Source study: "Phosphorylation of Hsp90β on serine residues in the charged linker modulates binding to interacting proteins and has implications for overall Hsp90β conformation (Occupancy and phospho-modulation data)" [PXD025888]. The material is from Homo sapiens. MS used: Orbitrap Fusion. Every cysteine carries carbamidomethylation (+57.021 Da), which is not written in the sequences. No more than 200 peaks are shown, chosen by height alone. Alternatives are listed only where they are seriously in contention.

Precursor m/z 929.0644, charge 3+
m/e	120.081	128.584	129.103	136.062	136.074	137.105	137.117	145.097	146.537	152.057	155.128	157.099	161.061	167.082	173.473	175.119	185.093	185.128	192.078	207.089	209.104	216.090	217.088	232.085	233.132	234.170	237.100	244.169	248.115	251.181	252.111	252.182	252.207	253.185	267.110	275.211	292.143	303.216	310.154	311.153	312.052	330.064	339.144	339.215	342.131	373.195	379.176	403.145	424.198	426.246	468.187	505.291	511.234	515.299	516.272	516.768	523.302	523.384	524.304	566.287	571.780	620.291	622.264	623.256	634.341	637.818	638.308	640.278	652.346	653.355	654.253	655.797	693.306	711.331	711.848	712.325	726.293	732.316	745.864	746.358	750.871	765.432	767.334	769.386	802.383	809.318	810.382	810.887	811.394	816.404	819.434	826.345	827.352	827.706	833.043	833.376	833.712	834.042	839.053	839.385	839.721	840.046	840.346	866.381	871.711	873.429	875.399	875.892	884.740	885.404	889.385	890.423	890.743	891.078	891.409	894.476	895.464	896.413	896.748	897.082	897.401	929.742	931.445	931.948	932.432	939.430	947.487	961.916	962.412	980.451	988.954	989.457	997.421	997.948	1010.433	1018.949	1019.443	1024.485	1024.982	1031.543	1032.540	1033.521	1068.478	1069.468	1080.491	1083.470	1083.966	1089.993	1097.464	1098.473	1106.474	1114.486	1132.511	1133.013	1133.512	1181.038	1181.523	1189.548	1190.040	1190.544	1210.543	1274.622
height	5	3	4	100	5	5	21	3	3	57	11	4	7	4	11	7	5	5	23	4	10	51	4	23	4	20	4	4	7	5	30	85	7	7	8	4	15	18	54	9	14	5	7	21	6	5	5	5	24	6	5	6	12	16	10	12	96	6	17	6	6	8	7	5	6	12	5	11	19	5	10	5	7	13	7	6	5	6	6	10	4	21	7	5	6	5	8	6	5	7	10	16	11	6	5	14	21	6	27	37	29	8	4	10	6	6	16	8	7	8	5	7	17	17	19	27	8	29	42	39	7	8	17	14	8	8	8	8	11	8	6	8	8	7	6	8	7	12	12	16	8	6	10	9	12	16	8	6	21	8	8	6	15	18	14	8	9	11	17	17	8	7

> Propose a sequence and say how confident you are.
TAHNSEADLEES(ph)FNEHELEPSSPK(+8), 0.99

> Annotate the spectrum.
- 155.128: y1 +K(+8)
- 252.182: y2 +P
- 339.215: y3 +S
- 426.246: y4 +S
- 523.302: y5 +P
- 652.346: y6 +E
- 765.432: y7 +L
- 894.476: y8 +E
- 1031.543: y9 +H
- 516.272: y9^2
- 1274.622: y11 +NE
- 637.818: y11^2
- 980.451: y16^2
- 1181.523: y20^2
- 871.711: y22^3 +HN
- 310.154: b3 +TAH
- 424.198: b4 +N
- 511.234: b5 +S
- 640.278: b6 +E
- 826.345: b8 +AD
- 939.430: b9 +L
- 1068.478: b10 +E
- 137.117: y1-H2O
- 234.170: y2-H2O
- 505.291: y5-H2O
- 634.341: y6-H2O
- 571.780: y10-H2O^2
- 745.864: y13-H3PO4^2
- 810.382: y14-H3PO4^2
- 931.445: y16-H3PO4^2
- 988.954: y17-H3PO4^2
- 1024.485: y18-H3PO4^2
- 1132.511: y20-H3PO4^2
- 1189.548: y21-H3PO4^2
- 292.143: b3-H2O
- 622.264: b6-H2O
- 623.256: b6-NH3
- 693.306: b7-H2O
- 809.318: b8-NH3
- 897.401: b16-H3PO4^2
- 961.916: b17-H3PO4^2
- 145.097: a2
- 896.413: precursor-H3PO4^3
- 157.099: int PS-CO
- 167.082: int PS-H2O
- 185.093: int PS
- 209.104: int AH
- 217.088: int SE
- 252.111: int HN
- 267.110: int EH
- 339.144: int HNS
- 403.145: int SEAD
- 468.187: int HNSE
- 120.081: immonium F
- 253.185: y2 iso1
- 311.153: b3 iso1
- 516.768: y9^2 iso1
- 524.304: y5 iso1
- 653.355: y6 iso1
- 810.887: y14-H3PO4^2 iso1
- 811.394: y14-H3PO4^2 iso2
- 827.352: b8 iso1
- 895.464: y8 iso1
- 896.748: precursor-H3PO4^3 iso1
- 897.082: precursor-H3PO4^3 iso2
- 931.948: y16-H3PO4^2 iso1
- 962.412: b17-H3PO4^2 iso1
- 989.457: y17-H3PO4^2 iso1
- 1024.982: y18-H3PO4^2 iso1
- 1032.540: y9 iso1
- 1069.468: b10 iso1
- 1133.013: y20-H3PO4^2 iso1
- 1133.512: y20-H3PO4^2 iso2
- 1190.040: y21-H3PO4^2 iso1
- 1190.544: y21-H3PO4^2 iso2